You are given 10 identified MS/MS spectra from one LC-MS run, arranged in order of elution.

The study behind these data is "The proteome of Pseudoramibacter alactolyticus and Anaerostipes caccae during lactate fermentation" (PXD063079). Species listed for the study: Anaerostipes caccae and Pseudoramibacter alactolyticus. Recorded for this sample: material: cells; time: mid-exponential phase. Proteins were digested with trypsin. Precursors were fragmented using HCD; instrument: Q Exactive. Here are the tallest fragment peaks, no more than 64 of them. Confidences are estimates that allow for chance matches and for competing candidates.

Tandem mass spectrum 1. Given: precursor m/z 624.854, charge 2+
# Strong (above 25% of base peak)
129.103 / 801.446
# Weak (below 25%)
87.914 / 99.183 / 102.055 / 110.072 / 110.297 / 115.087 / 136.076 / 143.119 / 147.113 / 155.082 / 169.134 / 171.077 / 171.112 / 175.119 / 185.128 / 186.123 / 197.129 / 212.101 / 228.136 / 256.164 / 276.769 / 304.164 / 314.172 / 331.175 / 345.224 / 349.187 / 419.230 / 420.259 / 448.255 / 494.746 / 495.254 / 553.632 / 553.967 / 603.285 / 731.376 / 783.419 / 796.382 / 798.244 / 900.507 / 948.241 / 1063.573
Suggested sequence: GKYVPVSETIR
Est. probability: 90%
Close rivals: none found
Intensity explained: 50%
Order not fixed by the main ion series: G1-K2, P5-I10
Peak assignments:
102.06  Imm-E
136.08  Imm-Y
169.13  int VP-CO
175.12  y(1)
186.12  b(2)
197.13  int VP
331.18  b(3)-H2O
349.19  b(3)
420.26  a(4)
448.26  b(4)
801.45  y(7)
900.51  y(8)
1063.57  y(9)

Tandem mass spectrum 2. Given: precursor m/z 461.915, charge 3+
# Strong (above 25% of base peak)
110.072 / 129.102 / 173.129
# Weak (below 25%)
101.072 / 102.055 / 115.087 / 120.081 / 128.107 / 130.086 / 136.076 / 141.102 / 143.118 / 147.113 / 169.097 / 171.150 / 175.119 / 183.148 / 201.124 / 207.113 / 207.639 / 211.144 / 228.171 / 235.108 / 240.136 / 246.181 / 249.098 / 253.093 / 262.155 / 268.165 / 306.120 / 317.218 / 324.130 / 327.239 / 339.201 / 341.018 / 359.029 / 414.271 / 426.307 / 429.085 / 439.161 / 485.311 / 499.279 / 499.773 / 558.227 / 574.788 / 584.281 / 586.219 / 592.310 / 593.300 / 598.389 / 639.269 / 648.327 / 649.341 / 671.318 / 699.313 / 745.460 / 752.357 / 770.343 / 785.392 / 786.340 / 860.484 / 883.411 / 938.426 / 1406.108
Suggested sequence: SLGEHDFIAPAVK
Est. probability: 99%
Close rivals: none found
Intensity explained: 71%
Order not fixed by the main ion series: S1-L2, G3-E4
Peak assignments:
102.06  Imm-E
110.07  Imm-H
120.08  Imm-F
129.10  y(1)-H2O
130.09  y(1)-NH3
141.10  int AP-CO
147.11  y(1)
169.10  int AP
173.13  a(2)
201.12  b(2)
207.64  y(4) 2+
228.17  y(2)-H2O
240.14  b(3)-H2O
246.18  y(2)
253.09  int HD
268.17  int PAV
306.12  int GEH-H2O
317.22  y(3)
324.13  int GEH
339.20  int APAV
414.27  y(4)
485.31  y(5)
499.28  y(9) 2+
592.31  y(11) 2+
598.39  y(6)
639.27  b(6)
745.46  y(7)
786.34  b(7)
860.48  y(8)

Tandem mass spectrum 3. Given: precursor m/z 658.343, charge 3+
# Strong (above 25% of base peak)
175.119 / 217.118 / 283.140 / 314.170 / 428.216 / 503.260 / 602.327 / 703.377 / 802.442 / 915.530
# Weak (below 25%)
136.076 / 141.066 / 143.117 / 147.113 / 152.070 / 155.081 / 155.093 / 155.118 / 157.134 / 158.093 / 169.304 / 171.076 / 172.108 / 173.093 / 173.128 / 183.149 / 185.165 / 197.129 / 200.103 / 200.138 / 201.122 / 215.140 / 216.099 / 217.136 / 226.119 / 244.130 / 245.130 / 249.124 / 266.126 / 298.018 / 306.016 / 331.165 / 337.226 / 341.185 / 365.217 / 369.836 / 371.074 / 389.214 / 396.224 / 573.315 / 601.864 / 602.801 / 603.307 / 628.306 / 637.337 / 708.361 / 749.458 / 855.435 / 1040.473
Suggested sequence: NTGTESVSPGQIVTVNVDR
Est. probability: 90%
Close rivals: none found
Intensity explained: 41%
Order not fixed by the main ion series: N1-T2, G3-Q11, V17-D18
Peak assignments:
158.09  y(1)-NH3
175.12  y(1)
216.10  b(2)
283.14  int PGQ
341.19  int VSPG
389.21  y(3)
396.22  int PGQI
428.22  int VNVD
503.26  y(4)
602.33  y(5)
703.38  y(6)
802.44  y(7)
915.53  y(8)
1040.47  b(11)-H2O

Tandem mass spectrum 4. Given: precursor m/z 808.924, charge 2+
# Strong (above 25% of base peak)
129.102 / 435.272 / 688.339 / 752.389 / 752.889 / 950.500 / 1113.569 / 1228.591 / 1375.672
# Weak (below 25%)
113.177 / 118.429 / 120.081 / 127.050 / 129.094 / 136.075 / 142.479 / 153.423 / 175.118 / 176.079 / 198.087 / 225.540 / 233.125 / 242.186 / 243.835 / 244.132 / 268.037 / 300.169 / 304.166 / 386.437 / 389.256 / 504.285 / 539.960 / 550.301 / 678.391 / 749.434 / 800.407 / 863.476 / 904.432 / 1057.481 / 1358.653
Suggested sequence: IKFDYSNAKDFIR
Est. probability: 99%
Close rivals: none found
Intensity explained: 72%
Order not fixed by the main ion series: F11-I12
Peak assignments:
120.08  Imm-F
136.08  Imm-Y
175.12  y(1)
242.19  b(2)
244.13  int KD
389.26  b(3)
435.27  y(3)
504.29  b(4)
550.30  y(4)
678.39  y(5)
688.34  y(11) 2+
749.43  y(6)
752.39  y(12) 2+
752.89  y(12) 2+ M+1
800.41  precursor-NH3 2+
863.48  y(7)
950.50  y(8)
1113.57  y(9)
1228.59  y(10)
1358.65  y(11)-NH3
1375.67  y(11)

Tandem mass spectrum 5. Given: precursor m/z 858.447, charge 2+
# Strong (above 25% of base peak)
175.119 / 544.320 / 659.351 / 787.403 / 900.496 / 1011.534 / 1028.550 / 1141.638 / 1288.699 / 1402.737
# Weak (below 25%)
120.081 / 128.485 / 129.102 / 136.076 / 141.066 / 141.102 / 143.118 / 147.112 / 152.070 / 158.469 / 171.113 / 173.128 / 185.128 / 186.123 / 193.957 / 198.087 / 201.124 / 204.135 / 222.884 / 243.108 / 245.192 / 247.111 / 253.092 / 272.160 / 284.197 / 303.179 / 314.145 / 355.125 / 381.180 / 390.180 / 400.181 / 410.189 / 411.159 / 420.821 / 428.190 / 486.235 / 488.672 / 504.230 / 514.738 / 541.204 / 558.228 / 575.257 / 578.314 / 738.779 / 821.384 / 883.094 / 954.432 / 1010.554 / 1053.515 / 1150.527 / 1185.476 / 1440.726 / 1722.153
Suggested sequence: ANQNFIQLQDQLQR
Est. probability: 99%
Close rivals: none found
Intensity explained: 58%
Order not fixed by the main ion series: A1-Q3, Q11-L12
Peak assignments:
120.08  Imm-F
175.12  y(1)
243.11  int NQ
303.18  y(2)
314.15  b(3)
411.16  b(4)-NH3
428.19  b(4)
544.32  y(4)
558.23  b(5)-NH3
575.26  b(5)
659.35  y(5)
787.40  y(6)
900.50  y(7)
1010.55  y(8)-H2O
1011.53  y(8)-NH3
1028.55  y(8)
1141.64  y(9)
1288.70  y(10)
1402.74  y(11)

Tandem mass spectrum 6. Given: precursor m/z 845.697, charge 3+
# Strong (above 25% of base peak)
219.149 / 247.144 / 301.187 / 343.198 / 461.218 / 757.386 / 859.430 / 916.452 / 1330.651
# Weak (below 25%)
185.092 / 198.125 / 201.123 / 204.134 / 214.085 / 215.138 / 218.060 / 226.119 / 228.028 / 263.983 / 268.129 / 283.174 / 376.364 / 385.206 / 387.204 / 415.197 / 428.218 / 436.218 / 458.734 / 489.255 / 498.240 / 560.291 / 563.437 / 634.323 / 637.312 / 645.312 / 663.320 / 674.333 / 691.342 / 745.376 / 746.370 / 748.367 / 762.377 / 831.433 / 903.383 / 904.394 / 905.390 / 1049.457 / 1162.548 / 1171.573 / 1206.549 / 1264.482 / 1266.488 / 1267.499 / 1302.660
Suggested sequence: FVMTTTVLDC[Carbamidomethyl]TGC[Carbamidomethyl]GSC[Carbamidomethyl]ANVC[Carbamidomethyl]PGK
Est. probability: 90%
Close rivals: none found
Intensity explained: 37%
Order not fixed by the main ion series: F1-V2, M3-T11, G12-C13, G14-S15, G22-K23
Peak assignments:
204.13  y(2)
219.15  a(2)
247.14  b(2)
301.19  y(3)
461.22  y(4)
560.29  y(5)
663.32  b(6)-H2O
674.33  y(6)
745.38  y(7)
762.38  b(7)-H2O
905.39  y(8)
1049.46  y(10)
1266.49  y(12)
1267.50  y(12) M+1

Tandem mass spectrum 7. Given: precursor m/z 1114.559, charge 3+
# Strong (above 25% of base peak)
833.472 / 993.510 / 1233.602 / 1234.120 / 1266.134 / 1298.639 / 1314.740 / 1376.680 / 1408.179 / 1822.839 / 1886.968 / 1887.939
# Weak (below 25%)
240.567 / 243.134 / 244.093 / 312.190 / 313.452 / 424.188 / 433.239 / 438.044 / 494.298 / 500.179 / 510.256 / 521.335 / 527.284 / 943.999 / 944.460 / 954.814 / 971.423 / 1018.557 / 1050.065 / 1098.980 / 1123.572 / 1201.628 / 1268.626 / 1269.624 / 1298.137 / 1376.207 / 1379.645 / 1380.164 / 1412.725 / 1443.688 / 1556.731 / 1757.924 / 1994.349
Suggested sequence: VLENAGYEGYM[Oxidation]LVEAEQDPAKANPLEYALK
Est. probability: 90%
Close rivals: none found
Intensity explained: 60%
Order not fixed by the main ion series: V1-N4, G9-Y10, A15-D18, P19-K21, A22-N23, P24-E26, Y27-K30
Peak assignments:
243.13  int LE
244.09  int EN
424.19  int YM[Oxidation]L
494.30  y(4)
510.26  b(5)-NH3
527.28  b(5)
833.47  y(7)
993.51  y(18) 2+
1018.56  y(9)
1050.07  y(19) 2+
1123.57  y(20) 2+
1233.60  y(22) 2+
1266.13  y(23)-CH4SO 2+
1298.14  y(23) 2+
1298.64  y(23) 2+ M+1
1314.74  y(12)
1379.65  y(24) 2+
1408.18  y(25) 2+
1412.73  y(13)-NH3
1443.69  y(26) 2+
1556.73  y(28)-NH3 2+
1757.92  y(16)
1886.97  y(17)

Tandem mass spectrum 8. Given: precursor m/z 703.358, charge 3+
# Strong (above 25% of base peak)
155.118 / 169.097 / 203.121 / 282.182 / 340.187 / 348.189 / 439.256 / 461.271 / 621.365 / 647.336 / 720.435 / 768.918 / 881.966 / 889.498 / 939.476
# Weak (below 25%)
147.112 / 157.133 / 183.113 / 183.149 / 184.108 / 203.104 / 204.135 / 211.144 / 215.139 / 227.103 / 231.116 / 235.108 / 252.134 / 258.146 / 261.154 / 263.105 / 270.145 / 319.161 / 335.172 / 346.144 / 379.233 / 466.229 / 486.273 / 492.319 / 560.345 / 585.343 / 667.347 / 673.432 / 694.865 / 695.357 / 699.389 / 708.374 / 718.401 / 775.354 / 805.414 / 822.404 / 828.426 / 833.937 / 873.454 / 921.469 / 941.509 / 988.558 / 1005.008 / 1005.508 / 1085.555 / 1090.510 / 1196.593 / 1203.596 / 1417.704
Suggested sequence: VMDPETGFDKVTDLVLSGGK
Est. probability: 99%
Close rivals: none found
Intensity explained: 40%
Order not fixed by the main ion series: P4-E5, G7-K10, T12-D13
Peak assignments:
147.11  y(1)
203.12  a(2)
204.14  y(2)
231.12  b(2)
258.15  int LSG
261.15  y(3)
346.14  b(3)
348.19  y(4)
461.27  y(5)
486.27  y(10)-NH3 2+
560.35  y(6)
673.43  y(7)
718.40  y(14) 2+
768.92  y(15) 2+
873.45  y(17)-NH3 2+
881.97  y(17) 2+
889.50  y(9)
939.48  y(18) 2+
988.56  y(10)
1005.01  y(19) 2+
1005.51  y(19) 2+ M+1

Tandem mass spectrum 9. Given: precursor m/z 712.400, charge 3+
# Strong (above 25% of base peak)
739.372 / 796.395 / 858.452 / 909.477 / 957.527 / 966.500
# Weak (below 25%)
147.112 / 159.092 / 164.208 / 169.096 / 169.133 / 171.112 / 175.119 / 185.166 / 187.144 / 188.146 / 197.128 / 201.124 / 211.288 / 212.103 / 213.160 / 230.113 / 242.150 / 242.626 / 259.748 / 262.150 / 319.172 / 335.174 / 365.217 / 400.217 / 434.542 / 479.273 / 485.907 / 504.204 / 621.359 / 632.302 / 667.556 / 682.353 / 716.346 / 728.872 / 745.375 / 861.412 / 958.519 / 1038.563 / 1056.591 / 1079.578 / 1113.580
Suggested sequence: IKSDSDVLVVIGIGGSYLGSR
Est. probability: 99%
Close rivals: none found
Intensity explained: 69%
Order not fixed by the main ion series: I1-V7, S16-L18
Peak assignments:
171.11  int IG
175.12  y(1)
185.17  int VL-CO
213.16  int VL
262.15  y(2)
319.17  y(3)
479.27  b(9) 2+
682.35  y(6)
739.37  y(7)
745.38  b(7)
796.40  y(8)
858.45  b(8)
909.48  y(9)
957.53  b(9)
966.50  y(10)
1056.59  b(10)
1079.58  y(11)

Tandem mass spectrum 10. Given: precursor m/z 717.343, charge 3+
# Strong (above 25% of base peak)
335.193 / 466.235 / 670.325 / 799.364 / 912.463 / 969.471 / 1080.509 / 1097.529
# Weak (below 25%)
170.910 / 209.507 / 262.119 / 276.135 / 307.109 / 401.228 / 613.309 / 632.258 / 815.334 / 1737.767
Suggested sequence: FNETVDSLFQGIEGFMTSK
Est. probability: 99%
Close rivals: none found
Intensity explained: 80%
Order not fixed by the main ion series: F1-N2, E3-F9, T17-K19
Peak assignments:
262.12  b(2)
276.14  int FQ
335.19  y(3)
466.24  y(4)
613.31  y(5)
670.33  y(6)
799.36  y(7)
912.46  y(8)
969.47  y(9)
1080.51  y(10)-NH3
1097.53  y(10)